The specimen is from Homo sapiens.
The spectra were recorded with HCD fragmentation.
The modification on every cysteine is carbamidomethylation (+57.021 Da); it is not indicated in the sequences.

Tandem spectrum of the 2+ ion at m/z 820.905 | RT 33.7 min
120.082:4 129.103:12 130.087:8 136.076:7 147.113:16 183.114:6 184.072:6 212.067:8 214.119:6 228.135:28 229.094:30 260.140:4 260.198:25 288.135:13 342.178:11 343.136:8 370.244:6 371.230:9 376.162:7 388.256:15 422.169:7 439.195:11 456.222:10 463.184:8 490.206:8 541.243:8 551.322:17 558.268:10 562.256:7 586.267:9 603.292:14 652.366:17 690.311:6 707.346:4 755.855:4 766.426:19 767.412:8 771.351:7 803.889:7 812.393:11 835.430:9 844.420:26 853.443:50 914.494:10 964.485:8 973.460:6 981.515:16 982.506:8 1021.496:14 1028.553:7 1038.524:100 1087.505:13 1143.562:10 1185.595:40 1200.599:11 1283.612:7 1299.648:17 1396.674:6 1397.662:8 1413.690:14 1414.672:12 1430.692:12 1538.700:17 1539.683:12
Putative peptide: INNNFGQSNTYQLK [99%]
PTMs: none
Elemental formula: C71H109N21O24
Bond coverage: 11 of 13
Fragment assignments: 120.082 (immonium F) | 129.103 (y1-H2O) | 130.087 (y1-NH3) | 136.076 (immonium Y) | 147.113 (y1) | 228.135 (b2) | 229.094 (int(NN)) | 260.198 (y2) | 342.178 (b3) | 343.136 (int(NNN)) | 370.244 (y3-H2O) | 371.230 (y3-NH3) | 376.162 (int(NNF)) | 388.256 (y3) | 439.195 (b4-NH3) | 456.222 (b4) | 490.206 (int(NNNF)) | 551.322 (y4) | 586.267 (b5-NH3) | 603.292 (b5) | 652.366 (y5) | 707.346 (y12^2+) | 755.855 (y13-NH3^2+) | 771.351 (b7-NH3) | 812.393 (parent-NH3^2+) | 835.430 (y7-H2O) | 853.443 (y7) | 964.485 (y8-NH3) | 981.515 (y8) | 1021.496 (y9-NH3) | 1038.524 (y9) | 1185.595 (y10) | 1299.648 (y11) | 1413.690 (y12)